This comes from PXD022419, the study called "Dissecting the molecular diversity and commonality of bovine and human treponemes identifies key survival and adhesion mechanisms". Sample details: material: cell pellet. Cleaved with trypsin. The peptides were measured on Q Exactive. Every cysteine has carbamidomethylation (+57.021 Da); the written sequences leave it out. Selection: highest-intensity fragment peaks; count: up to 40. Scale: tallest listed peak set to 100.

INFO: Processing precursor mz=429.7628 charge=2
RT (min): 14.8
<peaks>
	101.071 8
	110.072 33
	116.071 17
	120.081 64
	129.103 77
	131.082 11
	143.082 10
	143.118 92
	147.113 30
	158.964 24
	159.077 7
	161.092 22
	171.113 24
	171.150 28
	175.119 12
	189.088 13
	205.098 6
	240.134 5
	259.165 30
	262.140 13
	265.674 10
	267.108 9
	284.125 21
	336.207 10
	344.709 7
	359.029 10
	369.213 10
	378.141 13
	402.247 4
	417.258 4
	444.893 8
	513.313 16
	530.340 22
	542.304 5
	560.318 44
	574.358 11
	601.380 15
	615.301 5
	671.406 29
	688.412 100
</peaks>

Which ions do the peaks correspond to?
y1 +K at 147.113, y3 +NR at 417.258, y4 +L at 530.340, y4²⁺ at 265.674, y5 +A at 601.380, y6 +S at 688.412, y6²⁺ at 344.709, b2 +AV at 171.113, y1-H2O at 129.103, y4-NH3 at 513.313, b3-H2O at 240.134, a2 at 143.118

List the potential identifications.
{"AVSALNRK": "firm, 99%"}

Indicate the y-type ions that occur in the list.
y1, y3, y4, y5 and y6.

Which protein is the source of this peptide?
Alcohol dehydrogenase iron-type/glycerol dehydrogenase GldA domain-containing protein (HMPREF9195_01532, A0AA87TG55, Treponema medium), residues 313 to 320.

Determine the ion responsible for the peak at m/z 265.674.
At m/z 265.674 the ion is y4²⁺, which denotes the last 4 residues (LNRK), charge 2+.